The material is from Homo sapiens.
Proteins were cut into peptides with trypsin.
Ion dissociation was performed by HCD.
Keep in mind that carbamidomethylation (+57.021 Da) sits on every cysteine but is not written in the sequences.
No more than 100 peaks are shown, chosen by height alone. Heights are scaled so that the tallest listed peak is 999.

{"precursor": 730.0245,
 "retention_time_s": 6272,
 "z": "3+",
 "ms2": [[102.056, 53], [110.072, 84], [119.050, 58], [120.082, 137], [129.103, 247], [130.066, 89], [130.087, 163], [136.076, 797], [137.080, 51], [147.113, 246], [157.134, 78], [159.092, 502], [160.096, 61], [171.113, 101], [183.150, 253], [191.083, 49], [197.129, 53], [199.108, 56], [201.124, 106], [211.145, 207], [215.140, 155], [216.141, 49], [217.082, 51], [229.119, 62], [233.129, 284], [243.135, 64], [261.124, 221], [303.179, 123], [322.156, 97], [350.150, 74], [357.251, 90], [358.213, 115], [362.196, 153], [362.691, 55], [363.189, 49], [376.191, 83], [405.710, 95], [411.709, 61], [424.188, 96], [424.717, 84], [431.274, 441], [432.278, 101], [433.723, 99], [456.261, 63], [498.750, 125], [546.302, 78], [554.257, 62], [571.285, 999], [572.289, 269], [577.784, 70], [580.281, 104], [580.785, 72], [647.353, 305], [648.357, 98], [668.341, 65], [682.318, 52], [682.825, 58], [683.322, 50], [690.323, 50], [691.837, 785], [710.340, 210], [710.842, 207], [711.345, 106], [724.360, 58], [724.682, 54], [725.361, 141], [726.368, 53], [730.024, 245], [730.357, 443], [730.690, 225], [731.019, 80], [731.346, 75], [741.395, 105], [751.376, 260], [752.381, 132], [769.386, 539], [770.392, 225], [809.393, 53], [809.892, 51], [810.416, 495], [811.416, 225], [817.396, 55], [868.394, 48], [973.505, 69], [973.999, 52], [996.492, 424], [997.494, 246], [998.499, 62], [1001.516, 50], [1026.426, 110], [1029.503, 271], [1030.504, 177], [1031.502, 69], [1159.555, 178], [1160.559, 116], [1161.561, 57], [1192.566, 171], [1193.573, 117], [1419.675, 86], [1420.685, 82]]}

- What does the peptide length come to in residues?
  17 residues.

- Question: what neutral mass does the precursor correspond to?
  2187.052 Da; that is (m/z − 1.00728) times 3.

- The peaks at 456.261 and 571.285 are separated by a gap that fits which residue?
  The observed gap, 115.024, agrees with the residue mass of aspartate (D), 115.027.

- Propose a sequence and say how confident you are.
    REGIDPTPYYWYTDQRK 0.99

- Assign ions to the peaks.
  571.29 b(5) | 136.08 imm(Y) | 769.39 b(7) | 159.09 imm(W) | 810.42 y(6) | 730.36 parent+++ 13C | 431.27 y(3) | 996.49 y(7) | 647.35 y(5) | 233.13 internal PY-CO | 1029.50 b(9) | 572.29 b(5) 13C | 751.38 b(7)-H2O | 129.10 y(1)-H2O | 147.11 y(1) | 997.49 y(7) 13C | 730.02 parent+++ | 770.39 b(7) 13C | 811.42 y(6) 13C | 730.69 parent+++ 13C2 | 261.12 internal PY | 710.34 y(10)++ | 710.84 y(10)++ 13C | 1159.56 y(8) | 1030.50 b(9) 13C | 1192.57 b(10) | 130.09 y(1)-NH3 | 752.38 b(7)-H2O 13C | 498.75 y(7)++ | 1193.57 b(10) 13C | 1160.56 y(8) 13C | 711.35 y(10)++ 13C2 | 201.12 internal ID-CO | 741.40 a(7) | 580.28 y(8)++ | 171.11 internal GI | 432.28 y(3) 13C | 433.72 b(8)++ | 648.36 y(5) 13C | 322.16 internal YW-CO | 424.19 internal PYY | 405.71 y(6)++ | 1419.68 y(10) | 424.72 b(8)-H2O++ | 376.19 b(7)-H2O++ | 1420.69 y(10) 13C | 731.02 parent+++ 13C3 | 546.30 y(4) | 350.15 internal YW | 580.79 y(8)++ 13C | 1031.50 b(9) 13C2 | 668.34 b(6) | 456.26 b(4) | 554.26 b(5)-NH3 | 229.12 internal ID | 998.50 y(7) 13C2 | 160.10 imm(W) 13C | 1161.56 y(8) 13C2 | 199.11 internal PT | 102.06 imm(E) | 809.39 y(12)++ | 217.08 internal TD | 137.08 imm(Y) 13C | 809.89 y(12)++ 13C | 1001.52 a(9)

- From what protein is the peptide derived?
  Asparagine--tRNA ligase, cytoplasmic (NARS1, O43776), residues 491 to 507.

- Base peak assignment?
  m/z 571.285 represents b(5), namely the first 5 residues (REGID), charge 1+.